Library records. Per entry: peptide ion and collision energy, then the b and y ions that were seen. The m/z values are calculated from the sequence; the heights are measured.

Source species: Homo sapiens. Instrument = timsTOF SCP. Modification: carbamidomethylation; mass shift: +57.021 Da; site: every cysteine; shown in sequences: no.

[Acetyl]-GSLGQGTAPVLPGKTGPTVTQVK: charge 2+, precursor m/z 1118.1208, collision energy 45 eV
246.181[999] y2
374.240[72] y3
475.287[579] y4
574.356[539] y5
772.456[447] y7
829.478[230] y8
1120.600[375] b12
1305.716[388] b14

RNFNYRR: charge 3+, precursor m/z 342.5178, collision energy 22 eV
271.151[537] b2
304.667[731] y4 2+
418.220[725] b3
435.222[765] y6 2+
532.263[999] b4
695.326[348] b5

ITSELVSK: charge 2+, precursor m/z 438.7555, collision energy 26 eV
302.171[653] b3
333.213[361] y3
431.214[915] b4
446.297[999] y4
575.340[407] y5
662.372[830] y6
763.420[453] y7

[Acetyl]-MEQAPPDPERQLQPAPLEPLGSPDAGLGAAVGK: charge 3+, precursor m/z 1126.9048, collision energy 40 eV
303.101[431] b2
374.240[590] y4
431.159[420] b3
502.197[764] b4
502.298[344] y6
599.249[355] b5
655.359[573] y15 2+
717.838[999] b12 2+
719.880[699] y16 2+
781.867[732] b13 2+
811.329[191] b7
824.949[535] y18 2+
865.912[480] b15 2+
908.382[289] b8
908.994[497] y20 2+
955.521[497] y11
970.980[388] b17 2+
973.023[349] y21 2+
1035.502[508] b18 2+
1099.574[404] y13
1212.658[213] y14
1284.693[49] y26 2+
1309.711[944] y15

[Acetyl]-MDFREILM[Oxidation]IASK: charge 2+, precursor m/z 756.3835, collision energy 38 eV
305.182[362] y3
418.266[999] y4
565.301[803] y5
678.385[696] y6
834.381[940] b6
920.512[617] y8
947.466[646] b7
1094.501[901] b8
1207.585[715] b9

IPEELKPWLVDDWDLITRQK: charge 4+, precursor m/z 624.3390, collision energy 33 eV
379.748[822] y6 2+
431.272[645] y3
469.229[161] b4
532.320[715] y4
587.814[799] y9 2+
645.328[999] y10 2+
645.404[569] y5
694.862[184] y11 2+
710.408[484] b6
751.404[968] y12 2+
758.488[438] y6
844.444[853] y13 2+
873.515[400] y7
993.540[622] b8
1059.595[315] y8
1106.625[469] b9
1388.717[69] y11

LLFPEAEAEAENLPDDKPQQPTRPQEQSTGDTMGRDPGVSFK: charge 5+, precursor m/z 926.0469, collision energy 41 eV
227.175[478] b2
374.244[999] b3
634.356[823] y6
800.419[359] b7
962.505[183] y9
1000.499[190] b9
1194.594[443] y11
1196.072[471] y22 2+
1600.257[471] y29 2+

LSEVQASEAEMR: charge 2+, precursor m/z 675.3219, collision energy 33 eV
306.159[640] y2
330.166[823] b3
429.234[541] b4
435.202[946] y3
506.239[953] y4
557.293[458] b5
628.330[389] b6
635.282[602] y5
722.314[999] y6
793.351[305] y7
921.409[526] y8
1020.478[473] y9
1149.521[549] y10

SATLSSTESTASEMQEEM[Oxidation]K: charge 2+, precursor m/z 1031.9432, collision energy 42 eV
373.208[999] b4
423.191[586] y3
460.240[385] b5
547.272[357] b6
552.233[541] y4
648.320[374] b7
680.292[374] y5
777.362[407] b8
811.332[301] y6
864.395[396] b9
940.375[246] y7
965.442[380] b10
1027.407[447] y8
1036.479[285] b11
1098.444[173] y9
1123.511[312] b12
1199.492[491] y10
1286.524[385] y11
1415.567[480] y12

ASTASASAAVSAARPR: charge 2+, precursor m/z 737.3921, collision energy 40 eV
272.172[999] y2
331.161[637] b4
418.193[472] b5
428.273[755] y3
570.347[826] y5
647.299[700] b8
657.379[440] y6
756.448[401] y7
827.485[614] y8
898.522[669] y9
985.554[362] y10
1143.623[496] y12

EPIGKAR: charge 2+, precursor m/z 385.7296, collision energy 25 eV
374.251[591] y3
431.272[500] y4
525.303[366] b5
544.357[999] y5
596.340[244] b6

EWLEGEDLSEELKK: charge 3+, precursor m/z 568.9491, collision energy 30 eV
316.129[333] b2
423.750[683] y7 2+
429.213[386] b3
517.334[502] y4
545.785[999] y9 2+
574.296[648] y10 2+
638.817[754] y11 2+
646.377[526] y5
695.359[514] y12 2+
733.409[771] y6
846.493[502] y7
961.520[105] y8
1147.584[532] y10

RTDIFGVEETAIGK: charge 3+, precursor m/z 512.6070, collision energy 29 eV
317.171[411] b5 2+
317.218[383] y3
345.682[543] b6 2+
373.183[640] b3
374.198[219] y7 2+
388.255[487] y4
486.267[839] b4
489.303[665] y5
618.346[599] y6
633.336[999] b5
690.356[748] y13 2+
690.357[860] b6
747.388[727] y7
789.425[258] b7
846.457[268] y8
903.478[191] y9
918.468[216] b8
1050.547[209] y10
1219.595[258] b11